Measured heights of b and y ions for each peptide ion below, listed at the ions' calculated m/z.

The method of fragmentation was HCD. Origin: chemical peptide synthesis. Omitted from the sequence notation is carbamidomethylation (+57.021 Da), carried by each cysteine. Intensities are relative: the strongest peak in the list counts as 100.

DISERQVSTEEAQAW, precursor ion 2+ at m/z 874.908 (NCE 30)
205.097  100.0 = y1
229.118  14.0 = b2
276.134  95.0 = y2
404.193  14.0 = y3
475.230  8.0 = y4
573.275  22.0 = b10(2+)
601.294  18.0 = b5
637.797  61.0 = b11(2+)
673.315  28.0 = b12(2+)
729.353  20.0 = b6
737.344  7.0 = b13(2+)
772.863  33.0 = b14(2+)
828.421  97.0 = b7
915.453  42.0 = b8
1016.501  30.0 = b9
1145.543  57.0 = b10
1274.586  66.0 = b11
1345.623  59.0 = b12
1473.682  41.0 = b13
1544.719  12.0 = b14

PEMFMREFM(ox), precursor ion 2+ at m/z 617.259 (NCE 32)
166.053  38.0 = y1
227.103  100.0 = b2
313.122  5.0 = y2
358.143  25.0 = b3
505.212  7.0 = b4
598.265  12.0 = y4
729.306  31.0 = y5
792.353  6.0 = b6
876.374  53.0 = y6
921.396  11.0 = b7
1007.415  87.0 = y7
1068.464  9.0 = b8
1136.457  46.0 = y8

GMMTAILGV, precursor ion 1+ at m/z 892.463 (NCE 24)
288.192  3.0 = y3
320.110  1.0 = b3
401.276  7.0 = y4
421.157  4.0 = b4
472.313  3.0 = y5
492.194  38.0 = b5
573.361  3.0 = y6
605.279  100.0 = b6
704.401  1.0 = y7
718.363  79.0 = b7
775.384  24.0 = b8

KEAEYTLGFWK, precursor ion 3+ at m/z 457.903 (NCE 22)
147.113  4.0 = y1
258.145  2.0 = b2
269.145  3.0 = y4(2+)
325.687  14.0 = y5(2+)
333.192  8.0 = y2
361.671  9.0 = b6(2+)
376.211  4.0 = y6(2+)
457.742  9.0 = y7(2+)
458.225  27.0 = b4
480.261  9.0 = y3
537.282  100.0 = y4
621.288  33.0 = b5
650.366  42.0 = y5
722.336  46.0 = b6
751.414  8.0 = y6
835.420  3.0 = b7
892.441  3.0 = b8

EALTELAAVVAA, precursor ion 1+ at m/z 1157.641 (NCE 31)
201.087  15.0 = b2
314.171  29.0 = b3
415.219  58.0 = b4
544.261  42.0 = b5
657.345  44.0 = b6
728.383  74.0 = b7
799.420  100.0 = b8
898.488  40.0 = b9

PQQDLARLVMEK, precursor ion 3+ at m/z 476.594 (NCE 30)
147.113  54.0 = y1
226.119  62.0 = b2
276.155  17.0 = y2
354.177  7.0 = b3
405.217  12.0 = b7(2+)
407.196  20.0 = y3
423.747  4.0 = y7(2+)
461.759  36.0 = b8(2+)
469.204  18.0 = b4
480.289  44.0 = y8(2+)
506.264  5.0 = y4
511.293  38.0 = b9(2+)
537.802  21.0 = y9(2+)
576.813  17.0 = b10(2+)
582.288  1.0 = b5
601.832  100.0 = y10(2+)
619.348  6.0 = y5
641.335  18.0 = b11(2+)
653.325  1.0 = b6
665.861  87.0 = y11(2+)
809.426  4.0 = b7
846.487  6.0 = y7
922.510  5.0 = b8
959.571  4.0 = y8
1021.579  6.0 = b9
1074.598  10.0 = y9
1152.619  4.0 = b10
1202.656  2.0 = y10